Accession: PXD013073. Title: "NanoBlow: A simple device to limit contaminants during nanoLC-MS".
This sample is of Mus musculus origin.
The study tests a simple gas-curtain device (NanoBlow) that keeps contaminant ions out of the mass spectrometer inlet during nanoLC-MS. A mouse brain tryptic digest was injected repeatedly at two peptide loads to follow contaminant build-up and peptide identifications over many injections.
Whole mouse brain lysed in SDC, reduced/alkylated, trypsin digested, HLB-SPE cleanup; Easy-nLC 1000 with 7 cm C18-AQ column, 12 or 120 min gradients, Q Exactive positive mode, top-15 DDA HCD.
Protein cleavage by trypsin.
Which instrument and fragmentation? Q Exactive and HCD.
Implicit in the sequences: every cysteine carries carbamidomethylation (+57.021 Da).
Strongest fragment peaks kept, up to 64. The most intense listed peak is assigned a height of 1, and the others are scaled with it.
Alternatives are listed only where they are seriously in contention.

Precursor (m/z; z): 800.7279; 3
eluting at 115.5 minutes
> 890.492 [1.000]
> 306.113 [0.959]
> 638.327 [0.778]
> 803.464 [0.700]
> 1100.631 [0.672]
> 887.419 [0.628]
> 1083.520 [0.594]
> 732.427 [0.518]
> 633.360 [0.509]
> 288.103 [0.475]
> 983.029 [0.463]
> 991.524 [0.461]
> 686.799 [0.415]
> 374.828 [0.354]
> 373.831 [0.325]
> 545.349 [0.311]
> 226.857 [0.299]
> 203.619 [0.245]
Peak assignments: b3-H2O = 288.103; b3 = 306.113; y6 = 633.360; y7 = 732.427; y8 = 803.464; y9 = 890.492; y11 = 1100.631
First choice: SSMMPGFFSDVNPLSAVSSVVNK
Probability: 90%
Chemical formula: C105H166N26O34S2
Precursor mass error: +4.9 ppm
Intensity explained: 50%
Bond coverage: 6 of 22
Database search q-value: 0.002
Protein's organism: Mus musculus
Observed mass: 2399.162 Da
Order not shown by the fragments: S1-M3, M4-N12, P13-L14, S18-K23